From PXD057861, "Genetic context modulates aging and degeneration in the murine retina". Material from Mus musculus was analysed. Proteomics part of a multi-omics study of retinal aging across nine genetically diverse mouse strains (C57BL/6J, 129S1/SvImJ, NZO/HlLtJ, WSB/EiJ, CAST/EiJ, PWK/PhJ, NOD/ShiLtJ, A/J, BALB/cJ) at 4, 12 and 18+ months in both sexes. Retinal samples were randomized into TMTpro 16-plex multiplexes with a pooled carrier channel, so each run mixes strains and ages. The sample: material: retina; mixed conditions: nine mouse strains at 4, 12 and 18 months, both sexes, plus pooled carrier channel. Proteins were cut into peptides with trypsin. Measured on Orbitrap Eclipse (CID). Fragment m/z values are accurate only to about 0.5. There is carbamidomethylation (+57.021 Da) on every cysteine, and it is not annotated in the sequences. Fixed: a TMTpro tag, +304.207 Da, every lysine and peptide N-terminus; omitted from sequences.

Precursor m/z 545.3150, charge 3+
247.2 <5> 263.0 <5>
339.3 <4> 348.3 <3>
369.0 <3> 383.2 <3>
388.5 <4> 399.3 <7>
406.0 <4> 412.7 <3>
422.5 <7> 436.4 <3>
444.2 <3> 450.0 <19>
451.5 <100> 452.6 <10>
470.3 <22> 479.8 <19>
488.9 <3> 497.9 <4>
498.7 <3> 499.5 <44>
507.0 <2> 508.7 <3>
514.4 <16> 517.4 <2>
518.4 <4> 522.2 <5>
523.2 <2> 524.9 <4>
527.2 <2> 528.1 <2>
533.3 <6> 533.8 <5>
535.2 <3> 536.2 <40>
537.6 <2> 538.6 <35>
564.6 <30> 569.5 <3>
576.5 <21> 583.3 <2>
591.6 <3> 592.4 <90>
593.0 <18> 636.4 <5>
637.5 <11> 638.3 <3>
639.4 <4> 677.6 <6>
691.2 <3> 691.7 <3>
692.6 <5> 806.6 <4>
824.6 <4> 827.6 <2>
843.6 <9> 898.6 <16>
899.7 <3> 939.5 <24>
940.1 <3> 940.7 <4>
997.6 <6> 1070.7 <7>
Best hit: QMIFDMLK
Reliability: 0.99
Modifications: only the fixed ones; Error: +0.2 ppm; Bond coverage: 4 of 7; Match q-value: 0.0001; Protein: Cyclic nucleotide-gated channel beta-1 (Cngb1, E1AZ71); Neutral mass: 1632.923 Da; Order taken from the database: Q1-F4
Fragment ions: {"y1": 451.5, "y2": 564.6, "y4(2+)": 406.0, "b4": 824.6, "b5": 939.5, "b7(2+)": 592.4, "b5(2+) or y5-H2O(2+)": 470.3, "y6(2+) or b6(2+)": 536.2, "y1+i": 452.6}